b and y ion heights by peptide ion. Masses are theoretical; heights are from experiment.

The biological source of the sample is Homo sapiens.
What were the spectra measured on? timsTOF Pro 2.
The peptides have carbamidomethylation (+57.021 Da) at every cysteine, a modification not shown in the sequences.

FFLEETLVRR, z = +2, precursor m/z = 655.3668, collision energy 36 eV
1135.615 <63.67> b9, 1015.589 <34.08> y8, 902.505 <53.08> y7,
773.463 <26.81> y6, 666.313 <100.00> b5, 644.420 <51.95> y5,
537.271 <72.61> b4, 430.288 <74.85> y3, 408.228 <87.70> b3,
295.144 <65.92> b2

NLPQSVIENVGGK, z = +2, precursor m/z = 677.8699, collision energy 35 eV
1127.605 <24.73> y11, 1030.553 <66.65> y10, 902.494 <98.93> y9,
815.462 <98.93> y8, 716.394 <100.00> y7, 603.310 <61.28> y6,
540.278 <73.10> b5, 474.267 <87.11> y5

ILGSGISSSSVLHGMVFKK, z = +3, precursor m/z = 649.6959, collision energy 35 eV
1319.714 <39.21> y12, 1232.682 <21.20> y11, 1145.650 <33.20> y10,
1058.618 <32.40> y9, 959.549 <47.61> y8, 917.498 <100.00> y18²⁺,
860.956 <81.98> y17²⁺, 846.465 <38.40> y7, 832.445 <56.40> y16²⁺,
788.929 <48.39> y15²⁺, 760.419 <53.22> y14²⁺, 709.407 <66.41> y6,
703.877 <99.61> y13²⁺, 660.361 <75.98> y12²⁺, 573.329 <46.00> y10²⁺,
422.276 <55.18> y3, 227.175 <42.80> b2

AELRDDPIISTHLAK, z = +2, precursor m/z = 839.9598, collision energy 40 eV
1211.627 <100.00> b11, 1094.620 <68.02> y10, 979.594 <79.98> y9,
700.326 <50.39> b6, 585.299 <67.19> b5

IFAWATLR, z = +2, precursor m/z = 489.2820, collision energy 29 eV
864.473 <55.96> y7, 803.445 <40.26> b7, 717.404 <54.74> y6,
646.367 <53.47> y5, 460.288 <100.00> y4, 389.251 <65.43> y3,
332.197 <59.13> b3

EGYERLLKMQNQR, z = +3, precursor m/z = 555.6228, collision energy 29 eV
989.541 <30.93> b8, 917.499 <40.21> y7, 861.446 <59.28> b7,
804.414 <15.98> y6, 768.409 <92.29> y12²⁺, 681.845 <60.30> b11²⁺,
676.320 <100.00> y5, 560.795 <43.31> b9²⁺, 545.279 <51.56> y4,
402.711 <76.27> y6²⁺

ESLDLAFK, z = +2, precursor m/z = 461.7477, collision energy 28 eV
793.445 <51.12> y7, 478.302 <95.46> y4, 445.193 <68.75> b4,
365.218 <79.54> y3, 294.181 <100.00> y2

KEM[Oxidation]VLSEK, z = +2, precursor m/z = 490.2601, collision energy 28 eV
851.418 <37.89> y7, 833.407 <64.75> b7, 722.375 <69.48> y6,
704.365 <43.16> b6, 617.333 <80.52> b5, 575.340 <90.53> y5,
476.271 <43.16> y4, 363.187 <60.55> y3, 258.145 <100.00> b2

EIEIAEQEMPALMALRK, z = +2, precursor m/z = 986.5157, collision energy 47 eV
1487.771 <52.59> y13, 1159.633 <41.46> y10, 942.441 <43.16> b8,
485.261 <100.00> b4, 372.177 <40.16> b3

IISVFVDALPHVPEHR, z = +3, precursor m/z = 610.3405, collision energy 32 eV
1416.738 <53.22> y12, 1269.670 <43.02> y11, 984.537 <17.74> y8,
871.453 <87.11> y7, 858.465 <32.79> y15²⁺, 801.923 <96.24> y14²⁺,
774.440 <19.90> b7, 708.873 <65.58> y12²⁺, 637.342 <78.52> y5,
635.339 <99.46> y11²⁺, 585.804 <46.24> y10²⁺, 538.273 <75.83> y4,
528.291 <72.02> y9²⁺, 436.230 <100.00> y7²⁺, 312.178 <57.52> y2,
227.175 <51.61> b2

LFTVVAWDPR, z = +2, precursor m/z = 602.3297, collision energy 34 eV
1090.568 <23.72> y9, 943.500 <24.85> y8, 842.452 <41.99> y7,
743.383 <83.45> y6, 644.315 <53.42> y5, 631.381 <25.71> b6,
573.278 <50.88> y4, 560.344 <17.43> b5, 461.276 <50.29> b4,
362.207 <100.00> b3, 272.172 <53.42> y2, 261.160 <27.15> b2

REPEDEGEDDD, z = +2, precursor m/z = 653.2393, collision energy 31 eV
1172.434 <35.35> b10, 1057.407 <79.10> b9, 1020.328 <21.29> y9,
942.380 <20.89> b8, 923.275 <28.91> y8, 813.337 <84.33> b7,
794.232 <28.10> y7, 756.316 <42.97> b6, 679.205 <35.35> y6,
627.273 <100.00> b5, 550.163 <28.10> y5, 512.246 <24.90> b4,
493.141 <19.27> y4, 286.151 <61.43> b2, 249.072 <58.25> y2

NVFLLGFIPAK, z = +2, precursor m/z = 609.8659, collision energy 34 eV
1005.613 <66.46> y9, 904.529 <51.32> b8, 858.545 <52.64> y8,
745.461 <29.61> y7, 632.377 <94.09> y6, 474.271 <55.91> b4,
361.187 <7.89> b3, 315.203 <86.87> y3, 218.150 <100.00> y2